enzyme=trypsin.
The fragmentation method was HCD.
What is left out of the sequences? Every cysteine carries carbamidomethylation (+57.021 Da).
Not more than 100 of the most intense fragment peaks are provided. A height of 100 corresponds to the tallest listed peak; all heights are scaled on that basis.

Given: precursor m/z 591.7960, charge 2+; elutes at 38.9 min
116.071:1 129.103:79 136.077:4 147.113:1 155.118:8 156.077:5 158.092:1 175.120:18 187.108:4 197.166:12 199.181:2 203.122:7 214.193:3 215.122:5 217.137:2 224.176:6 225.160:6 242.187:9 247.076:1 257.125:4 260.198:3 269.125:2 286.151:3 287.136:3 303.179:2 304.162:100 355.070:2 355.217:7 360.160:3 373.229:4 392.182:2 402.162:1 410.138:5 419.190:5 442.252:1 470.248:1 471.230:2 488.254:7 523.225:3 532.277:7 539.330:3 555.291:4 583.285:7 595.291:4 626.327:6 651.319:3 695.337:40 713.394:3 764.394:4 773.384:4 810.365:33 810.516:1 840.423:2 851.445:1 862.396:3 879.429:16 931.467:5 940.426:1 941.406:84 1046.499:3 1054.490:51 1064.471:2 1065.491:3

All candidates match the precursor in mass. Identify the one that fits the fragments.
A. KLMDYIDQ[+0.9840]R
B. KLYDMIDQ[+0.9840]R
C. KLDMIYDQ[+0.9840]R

Final answer: A, KLMDYIDQ[+0.9840]R.

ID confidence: firm, 99%
What each peak is: y1+ (175.12) | y2+ (304.16) | y3+ (419.19) | y4+ (532.28) | y5+ (695.34) | y6+ (810.37) | y7+ (941.41) | y8+ (1054.49) | b2+ (242.19) | b3+ (373.23) | b4+ (488.25) | b5+ (651.32) | b7+ (879.43) | y1-NH3+ (158.09) | y2-H2O+ (286.15) | y2-NH3+ (287.14) | y3-NH3+ (402.16) | b2-H2O+ (224.18) | b2-NH3+ (225.16) | b3-H2O+ (355.22) | b4-H2O+ (470.25) | b4-NH3+ (471.23) | b7-NH3+ (862.40) | a2+ (214.19) | p-NH3++ (583.29) | int MD (247.08) | int LMD (360.16) | int DYI (392.18) | int MDY (410.14) | int LMDY (523.23) | imm(Y) (136.08)